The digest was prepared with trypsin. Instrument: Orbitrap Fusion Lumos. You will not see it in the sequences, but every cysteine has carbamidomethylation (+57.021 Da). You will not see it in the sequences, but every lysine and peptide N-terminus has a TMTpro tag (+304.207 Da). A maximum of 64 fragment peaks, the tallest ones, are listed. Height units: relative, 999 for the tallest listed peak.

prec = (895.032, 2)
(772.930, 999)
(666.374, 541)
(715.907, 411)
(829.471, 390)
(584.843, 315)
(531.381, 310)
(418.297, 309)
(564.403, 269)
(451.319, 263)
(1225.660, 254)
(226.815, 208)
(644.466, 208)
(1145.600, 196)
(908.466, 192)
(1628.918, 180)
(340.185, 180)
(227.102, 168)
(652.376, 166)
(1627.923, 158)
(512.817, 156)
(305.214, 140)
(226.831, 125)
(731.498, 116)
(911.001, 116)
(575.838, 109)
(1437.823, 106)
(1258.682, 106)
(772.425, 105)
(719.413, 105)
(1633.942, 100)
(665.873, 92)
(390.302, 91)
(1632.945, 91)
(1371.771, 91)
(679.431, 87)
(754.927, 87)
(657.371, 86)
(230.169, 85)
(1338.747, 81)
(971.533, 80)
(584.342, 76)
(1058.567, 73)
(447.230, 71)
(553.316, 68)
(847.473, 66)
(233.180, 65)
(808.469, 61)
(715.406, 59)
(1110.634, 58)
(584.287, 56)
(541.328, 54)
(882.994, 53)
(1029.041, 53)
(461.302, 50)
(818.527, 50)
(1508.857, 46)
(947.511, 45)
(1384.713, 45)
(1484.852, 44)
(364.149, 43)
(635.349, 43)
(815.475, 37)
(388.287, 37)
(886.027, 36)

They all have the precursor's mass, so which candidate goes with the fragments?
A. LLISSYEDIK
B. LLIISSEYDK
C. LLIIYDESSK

A - LLISSYEDIK.

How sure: confident, 99%
Peaks accounted for: 451.319 -> y1, 564.403 -> y2, 679.431 -> y3, 808.469 -> y4, 971.533 -> y5, 1058.567 -> y6, 1145.600 -> y7, 1258.682 -> y8, 1371.771 -> y9, 418.297 -> b1, 531.381 -> b2, 644.466 -> b3, 731.498 -> b4, 818.527 -> b5, 1110.634 -> b7, 1225.660 -> b8, 1338.747 -> b9, 390.302 -> a1, 886.027 -> precursor-H2O^2, 305.214 -> intact tag
Likely co-fragmented peptide: KTADGSYVNLYPELLAAYEAGQAPKPNIHGNTR (5+), giving 447.230 -> y4, 584.287 -> y5, 908.466 -> y8, 1437.823 -> y10, 1508.857 -> y11